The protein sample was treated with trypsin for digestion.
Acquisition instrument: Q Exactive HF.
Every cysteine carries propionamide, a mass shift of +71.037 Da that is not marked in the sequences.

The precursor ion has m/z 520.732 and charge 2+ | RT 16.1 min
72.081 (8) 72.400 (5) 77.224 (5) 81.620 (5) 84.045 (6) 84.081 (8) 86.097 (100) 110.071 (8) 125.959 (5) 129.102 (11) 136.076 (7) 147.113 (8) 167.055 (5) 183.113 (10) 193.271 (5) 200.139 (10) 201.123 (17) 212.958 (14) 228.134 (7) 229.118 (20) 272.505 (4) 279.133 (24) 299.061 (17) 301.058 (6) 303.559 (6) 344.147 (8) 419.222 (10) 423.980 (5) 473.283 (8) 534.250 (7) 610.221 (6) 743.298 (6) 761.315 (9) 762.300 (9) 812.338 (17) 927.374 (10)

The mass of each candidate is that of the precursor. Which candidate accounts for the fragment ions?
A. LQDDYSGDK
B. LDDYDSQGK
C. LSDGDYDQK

B, which is LDDYDSQGK. Matched b and y ions by option: 2 for A, 7 for B and 3 for C.

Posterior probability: 99%
Peak annotations:
y1 147.11
y4 419.22
y5 534.25
y7 812.34
y8 927.37
b2 229.12
b3 344.15
y1-H2O 129.10
a2 201.12
imm. Q-NH3 84.05
imm. K-NH3 84.08
imm. L/I 86.10
imm. Y 136.08